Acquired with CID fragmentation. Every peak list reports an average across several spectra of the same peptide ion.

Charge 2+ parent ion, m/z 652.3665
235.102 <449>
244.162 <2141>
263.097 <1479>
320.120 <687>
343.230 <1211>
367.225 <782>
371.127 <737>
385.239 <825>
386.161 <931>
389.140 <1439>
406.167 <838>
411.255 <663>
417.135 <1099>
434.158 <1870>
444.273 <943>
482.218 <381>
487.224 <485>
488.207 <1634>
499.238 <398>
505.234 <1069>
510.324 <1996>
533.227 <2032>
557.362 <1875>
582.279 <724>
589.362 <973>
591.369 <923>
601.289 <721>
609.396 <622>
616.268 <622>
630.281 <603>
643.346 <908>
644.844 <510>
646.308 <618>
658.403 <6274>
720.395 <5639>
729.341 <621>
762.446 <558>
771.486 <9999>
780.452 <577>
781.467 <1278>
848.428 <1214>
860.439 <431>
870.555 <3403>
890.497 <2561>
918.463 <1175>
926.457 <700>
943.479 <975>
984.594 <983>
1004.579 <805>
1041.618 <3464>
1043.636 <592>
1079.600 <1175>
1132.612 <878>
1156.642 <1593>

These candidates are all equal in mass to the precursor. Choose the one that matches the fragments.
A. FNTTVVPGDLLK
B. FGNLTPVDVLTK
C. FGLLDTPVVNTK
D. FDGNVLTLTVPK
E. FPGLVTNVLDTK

FDGNVLTLTVPK, choice D. Matched b and y ion counts: 1 for A, 3 for B, 1 for C, 16 for D and 1 for E.

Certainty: high
Matched peaks:
244.162 y2
343.230 y3
444.273 y4
557.362 y5
658.403 y6
771.486 y7
870.555 y8
984.594 y9
1041.618 y10
1156.642 y11
263.097 b2
320.120 b3
434.158 b4
533.227 b5
646.308 b6
860.439 b8
417.135 b4-NH3
729.341 b7-H2O
943.479 b9-H2O
235.102 a2
406.167 a4
505.234 a5
643.346 precursor-H2O++
386.161 internal DGNV
411.255 internal LTVP